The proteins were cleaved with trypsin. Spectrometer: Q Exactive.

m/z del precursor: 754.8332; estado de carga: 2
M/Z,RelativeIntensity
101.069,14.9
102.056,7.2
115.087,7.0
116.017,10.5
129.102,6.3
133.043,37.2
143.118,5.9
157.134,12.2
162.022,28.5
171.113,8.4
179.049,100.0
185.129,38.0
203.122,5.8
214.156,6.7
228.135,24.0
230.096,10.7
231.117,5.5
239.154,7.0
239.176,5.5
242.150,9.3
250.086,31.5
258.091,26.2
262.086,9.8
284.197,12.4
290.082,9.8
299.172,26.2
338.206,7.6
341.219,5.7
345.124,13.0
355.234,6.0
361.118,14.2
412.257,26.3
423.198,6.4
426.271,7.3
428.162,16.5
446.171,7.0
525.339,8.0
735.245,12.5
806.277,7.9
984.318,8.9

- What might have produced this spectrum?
  IAVQLPC(cam)STC(cam)EAC(cam)
Match probability: 0.99
Alternatives: nothing close

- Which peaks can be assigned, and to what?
  102.056,immonium E
133.043,immonium C(cam)
143.118,AV-CO internal
157.134,a2
171.113,AV internal
179.049,y1
185.129,b2
214.156,QL-CO internal
228.135,VQ internal
230.096,PC(cam)-CO internal
242.150,QL internal
250.086,y2
258.091,PC(cam) internal
262.086,TC(cam) internal
284.197,b3
290.082,C(cam)E internal
299.172,AVQ internal
341.219,VQL internal
345.124,PC(cam)S internal
361.118,y3-H2O
412.257,b4
446.171,PC(cam)ST internal
525.339,b5
735.245,PC(cam)STC(cam)E internal
984.318,y8

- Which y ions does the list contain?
  y1, y2 and y8.

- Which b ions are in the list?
  b2, b3, b4 and b5.

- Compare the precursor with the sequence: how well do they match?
  The calculated m/z equals 754.8307; accordingly, the error equals +3.3 ppm.

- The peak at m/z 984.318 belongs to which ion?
  The peak at m/z 984.318 comes from y8, that is, the last 8 residues (PCSTCEAC), charge 1+.